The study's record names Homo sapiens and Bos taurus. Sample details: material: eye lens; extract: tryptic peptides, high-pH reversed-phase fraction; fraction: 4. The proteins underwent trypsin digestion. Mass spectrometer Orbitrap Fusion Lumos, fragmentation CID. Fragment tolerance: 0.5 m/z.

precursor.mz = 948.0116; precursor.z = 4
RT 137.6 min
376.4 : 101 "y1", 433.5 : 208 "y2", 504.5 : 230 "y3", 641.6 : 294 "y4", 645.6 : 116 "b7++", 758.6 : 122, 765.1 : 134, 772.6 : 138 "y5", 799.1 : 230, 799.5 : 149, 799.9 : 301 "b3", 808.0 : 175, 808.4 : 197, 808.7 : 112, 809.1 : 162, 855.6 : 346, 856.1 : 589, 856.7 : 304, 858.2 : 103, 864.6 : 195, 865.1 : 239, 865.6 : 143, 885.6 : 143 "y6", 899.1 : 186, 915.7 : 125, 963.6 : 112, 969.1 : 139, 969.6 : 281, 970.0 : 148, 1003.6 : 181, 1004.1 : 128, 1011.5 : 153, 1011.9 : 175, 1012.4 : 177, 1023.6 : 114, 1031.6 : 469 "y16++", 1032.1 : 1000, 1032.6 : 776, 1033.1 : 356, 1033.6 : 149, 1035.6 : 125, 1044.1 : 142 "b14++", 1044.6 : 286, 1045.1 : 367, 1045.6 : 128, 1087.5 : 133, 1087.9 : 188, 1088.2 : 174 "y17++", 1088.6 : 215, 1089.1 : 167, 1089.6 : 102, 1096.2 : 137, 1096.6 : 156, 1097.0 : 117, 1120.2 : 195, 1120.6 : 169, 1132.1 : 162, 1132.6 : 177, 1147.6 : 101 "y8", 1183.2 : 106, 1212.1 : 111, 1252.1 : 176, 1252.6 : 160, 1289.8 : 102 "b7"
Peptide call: [TMT6plex]-IK[TMT6plex]VDEFVTHSLPFDQINEAFDLMHAGK[TMT6plex] [99%]
Modified residues: a TMT 6/10/11-plex tag on the N-terminus, a TMT 6/10/11-plex tag on K2 and a TMT 6/10/11-plex tag on K27 | Chemical formula: C165[13C]12H273N38[15N]3O48S | Monoisotopic mass: 3788.0216 Da | Precursor mass error: -1.1 ppm | Cleavages seen: 12 of 26 | Protein's organism: Bos taurus | Precursor neutral mass: 3788.017 Da | Order not fixed by the main ion series: I1-V3, D4-V7, T8-S10, P12-D14, Q15-A19, F20-D21